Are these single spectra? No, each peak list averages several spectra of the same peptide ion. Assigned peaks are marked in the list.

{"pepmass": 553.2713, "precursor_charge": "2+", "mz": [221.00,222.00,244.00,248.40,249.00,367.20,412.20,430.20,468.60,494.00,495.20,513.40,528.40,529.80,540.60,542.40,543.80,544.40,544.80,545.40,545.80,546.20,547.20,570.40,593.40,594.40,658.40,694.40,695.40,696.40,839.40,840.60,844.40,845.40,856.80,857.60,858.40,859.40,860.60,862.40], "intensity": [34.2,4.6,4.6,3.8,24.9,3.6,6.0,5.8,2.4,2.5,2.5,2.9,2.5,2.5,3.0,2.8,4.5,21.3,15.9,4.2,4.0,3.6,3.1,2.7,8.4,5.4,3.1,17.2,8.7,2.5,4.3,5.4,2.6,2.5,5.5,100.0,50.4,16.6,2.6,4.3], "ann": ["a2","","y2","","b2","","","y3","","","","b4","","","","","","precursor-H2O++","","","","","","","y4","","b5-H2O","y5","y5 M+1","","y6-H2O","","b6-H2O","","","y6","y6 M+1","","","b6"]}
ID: TFYTYWPK, 0.99
Formula: C57H72N10O13 | Theoretical neutral mass: 1104.5280 Da | Residues whose order the peaks leave open: T1-F2, P7-K8

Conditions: Sample organism: Danio rerio. Which fragmentation method? CID. Fragment m/z values are accurate only to about 0.5.